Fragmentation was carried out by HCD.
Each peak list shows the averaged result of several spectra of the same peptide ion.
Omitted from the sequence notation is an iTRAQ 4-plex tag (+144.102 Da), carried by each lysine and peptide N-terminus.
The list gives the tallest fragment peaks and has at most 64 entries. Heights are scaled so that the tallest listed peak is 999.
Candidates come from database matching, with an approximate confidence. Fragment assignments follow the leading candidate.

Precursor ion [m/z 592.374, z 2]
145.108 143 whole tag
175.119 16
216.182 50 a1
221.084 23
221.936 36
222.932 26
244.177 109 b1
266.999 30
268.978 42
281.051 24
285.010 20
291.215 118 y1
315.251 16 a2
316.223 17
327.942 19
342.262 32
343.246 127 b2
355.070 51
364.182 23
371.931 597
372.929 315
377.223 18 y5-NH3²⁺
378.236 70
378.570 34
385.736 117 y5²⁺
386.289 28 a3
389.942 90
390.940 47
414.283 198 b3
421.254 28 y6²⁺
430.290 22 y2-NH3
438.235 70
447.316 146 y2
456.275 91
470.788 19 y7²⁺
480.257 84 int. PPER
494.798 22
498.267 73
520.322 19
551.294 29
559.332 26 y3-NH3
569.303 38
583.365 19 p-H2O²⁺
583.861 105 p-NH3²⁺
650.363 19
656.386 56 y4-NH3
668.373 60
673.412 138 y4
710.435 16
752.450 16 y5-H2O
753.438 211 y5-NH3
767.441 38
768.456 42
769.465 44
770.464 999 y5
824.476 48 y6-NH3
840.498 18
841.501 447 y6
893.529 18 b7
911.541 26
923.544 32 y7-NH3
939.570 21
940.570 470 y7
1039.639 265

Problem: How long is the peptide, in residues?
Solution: The peptide has 8 residues.

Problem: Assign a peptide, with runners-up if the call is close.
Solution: VVAPPERK [99%]

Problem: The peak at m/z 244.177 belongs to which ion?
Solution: mz=244.177; ion=b1; description=the first residue (V), charge 1+